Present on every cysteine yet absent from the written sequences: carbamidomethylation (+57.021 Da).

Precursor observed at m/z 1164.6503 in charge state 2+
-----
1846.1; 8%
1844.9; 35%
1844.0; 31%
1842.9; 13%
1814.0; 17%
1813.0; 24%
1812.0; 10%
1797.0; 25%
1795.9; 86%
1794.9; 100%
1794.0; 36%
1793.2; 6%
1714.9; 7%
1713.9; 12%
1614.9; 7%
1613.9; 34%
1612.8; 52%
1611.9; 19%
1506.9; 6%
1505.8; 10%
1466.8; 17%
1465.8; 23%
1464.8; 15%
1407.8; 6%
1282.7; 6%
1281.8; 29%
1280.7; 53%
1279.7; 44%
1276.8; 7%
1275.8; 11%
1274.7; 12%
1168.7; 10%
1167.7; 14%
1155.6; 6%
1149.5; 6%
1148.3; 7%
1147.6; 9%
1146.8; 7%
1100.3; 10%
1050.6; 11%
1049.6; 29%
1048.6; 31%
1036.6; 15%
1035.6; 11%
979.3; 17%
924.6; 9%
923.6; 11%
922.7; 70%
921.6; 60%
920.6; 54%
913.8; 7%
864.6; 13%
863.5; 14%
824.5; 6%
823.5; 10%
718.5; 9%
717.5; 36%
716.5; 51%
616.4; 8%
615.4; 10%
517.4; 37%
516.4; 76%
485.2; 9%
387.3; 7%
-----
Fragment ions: y3 +VLR 387.3, y4 +E 516.4, y5 +V 615.4, y6 +T 716.5, y7 +F 863.5, y8 +G 920.6, y9 +Q 1048.6, y11 +LL 1274.7, y17 1842.9, b8 824.5, b11 +TEL 1167.7, b12 +L 1280.7, b14 +QG 1465.8, b15 +F 1612.8, b16 +T 1713.9, b17 +V 1813.0, b10-H2O 1036.6, b17-H2O 1794.9, p-H2O^2 1155.6, b11 isotope 1168.7, y11 isotope 1275.8, b12 isotope 1281.8, b14 isotope 1466.8, b15 isotope 1613.9, b16 isotope 1714.9, b17-H2O isotope 1795.9, b17 isotope 1814.0
Top candidate: [Carbamyl]-SIEIPAGLTELLQGFTVEVLR [90%]
Modified residues: carbamylation on the N-terminus
Molecular formula: C105H174N26O33
Theoretical neutral mass: 2327.2737 Da
Explained intensity: 54%
Bonds covered: 11 of 20
Source protein: cAMP-dependent protein kinase type II-beta regulatory subunit (Prkar2b, P31324)
Residues: 2-22
Observed mass: 2327.286 Da

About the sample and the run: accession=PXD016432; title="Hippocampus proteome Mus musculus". Sample origin: Mus musculus. The proteins underwent trypsin digestion. Instrument used: Orbitrap Fusion ETD. Fragmentation used: CID. Fragment tolerance: 0.5 m/z.